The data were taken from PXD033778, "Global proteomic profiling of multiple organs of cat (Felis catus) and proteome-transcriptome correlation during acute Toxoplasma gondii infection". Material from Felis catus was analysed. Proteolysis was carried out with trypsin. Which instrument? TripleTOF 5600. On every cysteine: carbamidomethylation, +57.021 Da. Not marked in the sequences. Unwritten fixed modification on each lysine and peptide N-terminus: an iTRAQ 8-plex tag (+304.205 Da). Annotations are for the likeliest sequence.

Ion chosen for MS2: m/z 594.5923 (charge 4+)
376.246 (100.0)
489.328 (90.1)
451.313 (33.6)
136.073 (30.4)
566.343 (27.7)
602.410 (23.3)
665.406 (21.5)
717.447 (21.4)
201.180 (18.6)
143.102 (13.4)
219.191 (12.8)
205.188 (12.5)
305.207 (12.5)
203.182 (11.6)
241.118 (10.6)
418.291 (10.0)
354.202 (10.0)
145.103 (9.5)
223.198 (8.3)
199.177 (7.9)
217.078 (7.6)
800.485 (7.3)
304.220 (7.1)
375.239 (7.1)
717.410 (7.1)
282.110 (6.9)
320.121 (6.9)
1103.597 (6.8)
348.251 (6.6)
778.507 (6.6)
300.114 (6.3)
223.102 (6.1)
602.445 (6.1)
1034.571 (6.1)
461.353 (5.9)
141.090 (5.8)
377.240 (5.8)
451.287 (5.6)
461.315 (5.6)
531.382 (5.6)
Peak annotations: 451.31 y1 +K, 566.34 y2 +D, 665.41 y3 +V, 376.25 b1 +A, 489.33 b2 +I, 602.41 b3 +I, 717.45 b4 +D, 1034.57 b7 +TTD, 800.49 b5-18, 348.25 a1, 217.08 internal DT, 136.07 immonium Y, 305.21 tag ion
Peptide matches:
  AIIDTTDSYSLLIVDK, secure, 99%
Theoretical neutral mass: 2374.3457 Da
Error: -2.3 ppm
Protein's organism: Felis catus